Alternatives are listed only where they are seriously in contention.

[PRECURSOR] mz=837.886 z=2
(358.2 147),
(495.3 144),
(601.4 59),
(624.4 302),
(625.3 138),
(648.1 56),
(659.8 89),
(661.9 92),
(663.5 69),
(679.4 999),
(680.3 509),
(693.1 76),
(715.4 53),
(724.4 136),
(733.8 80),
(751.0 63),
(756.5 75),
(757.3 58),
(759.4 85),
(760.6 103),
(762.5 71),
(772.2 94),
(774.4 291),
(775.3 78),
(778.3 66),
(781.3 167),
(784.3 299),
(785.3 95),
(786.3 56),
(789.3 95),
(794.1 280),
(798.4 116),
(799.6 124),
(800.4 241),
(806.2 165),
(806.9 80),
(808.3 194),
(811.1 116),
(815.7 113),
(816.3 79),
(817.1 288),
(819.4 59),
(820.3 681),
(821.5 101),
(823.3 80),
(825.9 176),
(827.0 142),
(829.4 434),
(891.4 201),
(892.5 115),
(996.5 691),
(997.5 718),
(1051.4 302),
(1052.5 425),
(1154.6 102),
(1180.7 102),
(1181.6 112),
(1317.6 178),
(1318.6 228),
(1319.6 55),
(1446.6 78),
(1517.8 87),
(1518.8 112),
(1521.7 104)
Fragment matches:
679.4	y7+
891.4	y9+
1051.4	y10+
1317.6	y12+
659.8	y12++
358.2	b1+
495.3	b2+
624.4	b3+
784.3	b4+
996.5	b6+
1154.6	b8+
751.0	b12++
756.5	a4+
625.3	b3+ isotope
680.3	y7+ isotope
785.3	b4+ isotope
892.5	y9+ isotope
First choice: (+229.16)-QHEC(+57.02)PDSAGTSTR 0.99
Elemental formula: C63[13C]4H108N21[15N]O26S | Calculated monoisotopic mass: 1673.7630 Da | Matched intensity: 38% | Backbone bonds with an ion: 7 of 12 | Source protein: Solute carrier family 23 member 1 (Slc23a1, Q9WTW7) | Taxon: Rattus norvegicus | Neutral mass: 1673.757 Da | Order not fixed by the main ion series: P5-D6, S7-A8, G9-T12

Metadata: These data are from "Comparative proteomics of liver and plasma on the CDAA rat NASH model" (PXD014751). The sample analysed here came from Rattus norvegicus. enzyme=trypsin. The instrument in this experiment was Orbitrap Fusion Lumos; ions were fragmented by CID. Fragment masses are of low resolution, good to about 0.5 m/z.